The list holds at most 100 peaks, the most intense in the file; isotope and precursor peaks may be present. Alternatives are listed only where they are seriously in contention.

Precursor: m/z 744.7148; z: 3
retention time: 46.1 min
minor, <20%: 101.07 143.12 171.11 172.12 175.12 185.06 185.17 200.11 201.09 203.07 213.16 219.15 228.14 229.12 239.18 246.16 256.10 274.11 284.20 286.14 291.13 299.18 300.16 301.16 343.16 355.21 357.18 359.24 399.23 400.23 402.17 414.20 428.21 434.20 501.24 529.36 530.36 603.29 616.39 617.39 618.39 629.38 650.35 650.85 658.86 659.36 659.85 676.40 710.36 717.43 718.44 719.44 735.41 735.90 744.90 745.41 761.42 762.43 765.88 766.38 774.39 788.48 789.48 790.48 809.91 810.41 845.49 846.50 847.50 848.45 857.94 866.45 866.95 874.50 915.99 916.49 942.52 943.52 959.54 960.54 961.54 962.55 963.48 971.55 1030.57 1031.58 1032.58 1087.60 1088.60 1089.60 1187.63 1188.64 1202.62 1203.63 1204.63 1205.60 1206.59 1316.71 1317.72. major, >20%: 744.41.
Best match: DSAQVLAQTINQDGDHLAHAK
Probability correct: 99%
Mass error: +13.2 ppm; Matched intensity: 18%; Bond coverage: 12 of 20; Residues whose order the peaks leave open: D1-S2, T9-I10, N11-Q12, G14-D15, H16-A18, H19-K21
Ion assignments: [(355.21, "y3"), (676.40, "y6"), (848.45, "y8"), (963.48, "y9"), (603.29, "y11++"), (710.36, "y13++"), (774.39, "y14++"), (809.91, "y15++"), (866.45, "y16++"), (915.99, "y17++"), (203.07, "b2"), (274.11, "b3"), (402.17, "b4"), (501.24, "b5"), (659.36, "y6-NH3"), (765.88, "y14-NH3++"), (857.94, "y16-NH3++"), (185.06, "b2-H2O"), (256.10, "b3-H2O"), (284.20, "int VLA"), (299.18, "int AQV"), (101.07, "immonium Q"), (766.38, "y14-NH3++ M+1"), (810.41, "y15++ M+1"), (866.95, "y16++ M+1"), (916.49, "y17++ M+1")]

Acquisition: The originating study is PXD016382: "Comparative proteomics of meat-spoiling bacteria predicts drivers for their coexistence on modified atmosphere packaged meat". Conditions of this sample: material: bacterial cells; medium: meat simulation medium; time: exponential growth phase. Digestion enzyme: trypsin. The peptide ions were fragmented by HCD; the mass spectrometer was Q Exactive HF-X.